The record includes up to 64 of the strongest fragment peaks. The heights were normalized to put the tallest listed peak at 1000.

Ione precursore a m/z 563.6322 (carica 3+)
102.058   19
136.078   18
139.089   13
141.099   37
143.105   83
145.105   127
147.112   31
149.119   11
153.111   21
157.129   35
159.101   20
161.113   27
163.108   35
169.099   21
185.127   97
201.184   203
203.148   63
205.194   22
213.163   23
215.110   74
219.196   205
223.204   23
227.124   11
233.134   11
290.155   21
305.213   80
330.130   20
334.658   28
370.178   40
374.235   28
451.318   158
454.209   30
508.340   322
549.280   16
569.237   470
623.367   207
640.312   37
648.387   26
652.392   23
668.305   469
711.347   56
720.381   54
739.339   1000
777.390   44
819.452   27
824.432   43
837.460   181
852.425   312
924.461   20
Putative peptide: (+304.21)-C(+45.99)DVAIVDDGK(+304.21) 0.99
Explained intensity: 72%
Bonds covered: 8 of 9
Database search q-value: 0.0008
Order not fixed by the main ion series: V6-D7
Peak identities: 739.34: b4, 569.24: b2, 668.31: b3, 508.34: y2, 852.43: b5, 623.37: y3, 837.46: y5, 451.32: y1, 185.13: internal AI, 305.21: cleaved tag, 711.35: a4, 720.38: y4-H2O, 824.43: a5, 640.31: a3, 454.21: b1, 819.45: y5-H2O, 330.13: internal VDD

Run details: The study's record names Lupinus albus and Lupinus mutabilis. The study asks how sugar starvation and asparagine feeding change the proteome of lupin embryonic axes, with a focus on lipid breakdown, peroxisomes and autophagy. Embryonic axes of white lupin and Andean lupin were isolated from imbibed seeds and cultured for 96 h in the dark on Heller medium with or without 60 mM sucrose, each with or without 35 mM asparagine. Proteins were compared by multiplexed iTRAQ labelling in three independent experiments. Axes ground in liquid nitrogen, Tris buffer extraction, TCA/acetone precipitation, FASP digestion, iTRAQ 8plex labelling, pooled, high-pH reversed-phase fractionation (25 fractions), LC-MS/MS on Q Exactive. The protease used was trypsin. What were the spectra measured on? Q Exactive.